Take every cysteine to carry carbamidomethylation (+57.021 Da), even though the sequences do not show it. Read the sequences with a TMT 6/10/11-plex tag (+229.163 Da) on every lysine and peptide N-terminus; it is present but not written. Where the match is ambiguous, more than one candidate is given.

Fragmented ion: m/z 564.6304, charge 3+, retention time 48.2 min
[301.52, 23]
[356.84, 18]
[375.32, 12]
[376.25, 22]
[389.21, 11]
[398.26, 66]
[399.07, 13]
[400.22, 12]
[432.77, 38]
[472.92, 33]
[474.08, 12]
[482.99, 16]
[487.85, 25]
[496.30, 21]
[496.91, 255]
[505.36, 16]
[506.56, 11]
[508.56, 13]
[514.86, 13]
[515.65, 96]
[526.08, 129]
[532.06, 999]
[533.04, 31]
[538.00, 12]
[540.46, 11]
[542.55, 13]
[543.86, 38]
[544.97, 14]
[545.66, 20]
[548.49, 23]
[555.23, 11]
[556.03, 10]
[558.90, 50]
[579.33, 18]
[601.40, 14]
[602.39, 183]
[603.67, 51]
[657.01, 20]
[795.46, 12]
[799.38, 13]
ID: IVHSES(ph)QPEK
Assignment confidence: 95%
Modified residues: phosphorylation on S6; Calculated monoisotopic mass: 1690.8697 Da; Precursor mass error: -0.2 ppm; Backbone bonds with an ion: 3 of 9; Protein match: Protein Shroom2 (Shroom2, A2ALU4); Residues: 1084-1093; Order taken from the database: I1-E5, S6-Q7, P8-E9
Matched peaks: 532.06 prec-H3PO4+++; 496.91 b7-H3PO4++; 602.39 y3; 398.26 b5++; 558.90 prec-H2O+++; 432.77 b6-H3PO4++; 472.92 b6-H2O++; 376.25 y1

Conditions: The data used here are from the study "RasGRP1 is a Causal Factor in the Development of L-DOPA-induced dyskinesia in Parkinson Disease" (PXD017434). Derived from Mus musculus. Experimental condition: material: striatum; treatment: L-DOPA; extract: phosphopeptide enrichment (Fe-NTA). Peptides were generated by digestion with trypsin. MS instrument: Orbitrap Fusion | fragmentation: CID. The fragment scans are low resolution (about ±0.5 m/z).